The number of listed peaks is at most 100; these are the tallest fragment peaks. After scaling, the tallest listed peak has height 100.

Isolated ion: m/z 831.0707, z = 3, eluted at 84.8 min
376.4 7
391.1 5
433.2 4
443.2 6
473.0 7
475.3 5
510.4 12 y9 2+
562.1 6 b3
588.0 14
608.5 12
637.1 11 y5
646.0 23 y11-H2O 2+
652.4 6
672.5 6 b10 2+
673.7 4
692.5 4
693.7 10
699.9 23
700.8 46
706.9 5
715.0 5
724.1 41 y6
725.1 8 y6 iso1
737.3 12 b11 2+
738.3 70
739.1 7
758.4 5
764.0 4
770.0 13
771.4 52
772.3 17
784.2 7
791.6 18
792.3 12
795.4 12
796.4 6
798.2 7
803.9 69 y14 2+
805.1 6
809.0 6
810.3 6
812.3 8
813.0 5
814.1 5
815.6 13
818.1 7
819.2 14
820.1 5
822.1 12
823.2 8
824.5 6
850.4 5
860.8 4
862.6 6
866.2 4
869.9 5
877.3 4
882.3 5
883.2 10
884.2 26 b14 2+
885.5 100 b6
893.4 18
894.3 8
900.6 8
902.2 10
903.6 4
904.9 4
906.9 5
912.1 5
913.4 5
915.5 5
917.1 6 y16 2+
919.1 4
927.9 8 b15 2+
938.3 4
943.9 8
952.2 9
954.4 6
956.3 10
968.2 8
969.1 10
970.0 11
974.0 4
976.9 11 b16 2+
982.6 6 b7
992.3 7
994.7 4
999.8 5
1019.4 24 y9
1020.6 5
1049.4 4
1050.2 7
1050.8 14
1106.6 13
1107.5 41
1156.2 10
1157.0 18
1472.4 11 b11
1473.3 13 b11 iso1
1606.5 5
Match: (tmt)-GC(cam)DPLLPSNC(cam)EPVVSPSMFR
Probability: 0.90
Other candidates: none found
Mods: a TMT 6/10/11-plex tag on the N-terminus, carbamidomethylation on C2 and carbamidomethylation on C10; Chemical formula: C104[13C]4H172N27[15N]O33S3; Theoretical neutral mass: 2490.1908 Da; Mass error: -0.2 ppm; Backbone bonds with an ion: 9 of 19; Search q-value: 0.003; Organism: Mus musculus; Measured neutral mass: 2490.190 Da

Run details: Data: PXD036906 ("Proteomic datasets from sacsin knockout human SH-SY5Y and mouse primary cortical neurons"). This sample is of Mus musculus origin. Peptides were generated by digestion with trypsin. Method used for fragmentation: CID. Expect fragment mass errors of up to 0.5 m/z.